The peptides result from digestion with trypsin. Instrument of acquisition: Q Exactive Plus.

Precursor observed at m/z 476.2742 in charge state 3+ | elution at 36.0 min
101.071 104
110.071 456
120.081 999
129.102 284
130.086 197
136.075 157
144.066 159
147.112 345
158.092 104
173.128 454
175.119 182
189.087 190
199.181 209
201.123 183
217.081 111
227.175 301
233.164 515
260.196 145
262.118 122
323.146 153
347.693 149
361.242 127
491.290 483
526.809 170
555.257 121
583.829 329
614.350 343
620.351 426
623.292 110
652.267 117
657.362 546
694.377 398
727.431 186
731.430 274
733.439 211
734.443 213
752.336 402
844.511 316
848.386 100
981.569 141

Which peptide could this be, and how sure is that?
1. LFNAHIEQLTLK [almost certain]

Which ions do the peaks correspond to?
- immonium Q, 101.071
- immonium H, 110.071
- immonium F, 120.081
- y1-H2O, 129.102
- y1-NH3, 130.086
- y1, 147.112
- a2, 233.164
- y2, 260.196
- internal FN, 262.118
- internal NAH, 323.146
- y3, 361.242
- y8^2, 491.290
- y9^2, 526.809
- y10^2, 583.829
- y11^2, 657.362
- y6, 731.430
- y7, 844.511
- y8, 981.569

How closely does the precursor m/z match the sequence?
The mass error is +1.9 ppm, as the calculated m/z is 476.2733.

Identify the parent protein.
Transcription elongation regulator 1 (NEZAVI_LOCUS2001, A0A9P0E368), residues 1138 to 1149.

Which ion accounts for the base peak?
That's immonium F at m/z 120.081, in other words the immonium ion of phenylalanine.

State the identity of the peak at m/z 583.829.
m/z 583.829 corresponds to y10^2, i.e. the last 10 residues (NAHIEQLTLK), charge 2+.